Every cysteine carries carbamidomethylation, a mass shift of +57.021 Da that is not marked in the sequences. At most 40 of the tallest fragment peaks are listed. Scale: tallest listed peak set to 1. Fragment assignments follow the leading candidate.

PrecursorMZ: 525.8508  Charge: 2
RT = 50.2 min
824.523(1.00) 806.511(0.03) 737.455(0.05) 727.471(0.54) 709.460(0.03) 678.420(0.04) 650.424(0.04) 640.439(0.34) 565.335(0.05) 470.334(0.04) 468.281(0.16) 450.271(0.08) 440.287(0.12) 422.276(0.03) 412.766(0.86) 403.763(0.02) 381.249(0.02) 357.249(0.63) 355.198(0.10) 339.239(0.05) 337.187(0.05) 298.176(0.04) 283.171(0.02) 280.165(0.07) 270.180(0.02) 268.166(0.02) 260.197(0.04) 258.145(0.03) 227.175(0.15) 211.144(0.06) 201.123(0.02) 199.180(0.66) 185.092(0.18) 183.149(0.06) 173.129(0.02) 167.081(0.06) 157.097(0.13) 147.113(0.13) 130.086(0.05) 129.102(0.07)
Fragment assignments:
147.113 y1 +K
260.197 y2 +L
357.249 y3 +P
470.334 y4 +L
640.439 y6 +IG
727.471 y7 +S
824.523 y8 +P
412.766 y8^2+
227.175 b2 +II
129.102 y1-H2O
130.086 y1-NH3
339.239 y3-H2O
709.460 y7-H2O
806.511 y8-H2O
403.763 y8-H2O^2+
199.180 a2
157.097 internal PS-CO
167.081 internal PS-H2O
173.129 internal SI-CO
183.149 internal IP-CO
185.092 internal PS
201.123 internal SI
211.144 internal IP
258.145 internal SIG
268.166 internal GLP
280.165 internal IPS-H2O
298.176 internal IPS
355.198 internal PSIG
381.249 internal IGLP
468.281 internal PSIGL
565.335 internal PSIGLP
Peptide: IIPSIGLPLK [firm, 98%]
Molecular formula: C51H91N11O12
Bond coverage: 7 of 9
Stretches of unproven order: I5-G6

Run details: Sample from Homo sapiens. Fragment ions were generated by HCD.